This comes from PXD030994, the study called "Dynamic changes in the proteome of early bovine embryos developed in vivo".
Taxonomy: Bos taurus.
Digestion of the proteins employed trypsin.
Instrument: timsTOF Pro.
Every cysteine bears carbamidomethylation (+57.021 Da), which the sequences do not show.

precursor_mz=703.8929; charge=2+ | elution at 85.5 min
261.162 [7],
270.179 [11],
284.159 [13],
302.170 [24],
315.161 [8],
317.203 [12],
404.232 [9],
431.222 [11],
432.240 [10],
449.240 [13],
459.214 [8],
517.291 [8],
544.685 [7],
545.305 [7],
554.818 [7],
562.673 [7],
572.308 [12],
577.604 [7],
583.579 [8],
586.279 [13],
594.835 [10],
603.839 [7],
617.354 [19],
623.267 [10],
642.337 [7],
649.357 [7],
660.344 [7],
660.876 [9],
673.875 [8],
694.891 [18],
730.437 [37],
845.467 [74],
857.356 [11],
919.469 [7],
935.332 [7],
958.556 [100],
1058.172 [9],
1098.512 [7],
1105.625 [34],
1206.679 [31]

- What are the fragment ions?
  y6 = 617.35, y7 +L = 730.44, y8 +D = 845.47, y9 +L = 958.56, y10 +F = 1105.63, y11 +T = 1206.68, y11^2 = 603.84, b3 +SLT = 302.17, b4 +F = 449.24, y11-18^2 = 594.84, b3-18 = 284.16, b4-18 = 431.22, prec-18^2 = 694.89, int FL = 261.16

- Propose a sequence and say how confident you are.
  SLTFLDLGSNVLK, 99%

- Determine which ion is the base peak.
  The peak at m/z 958.556 is y9: the last 9 residues (LDLGSNVLK), charge 1+.

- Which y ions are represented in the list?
  y6, y7, y8, y9, y10 and y11.

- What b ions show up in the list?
  b3 and b4.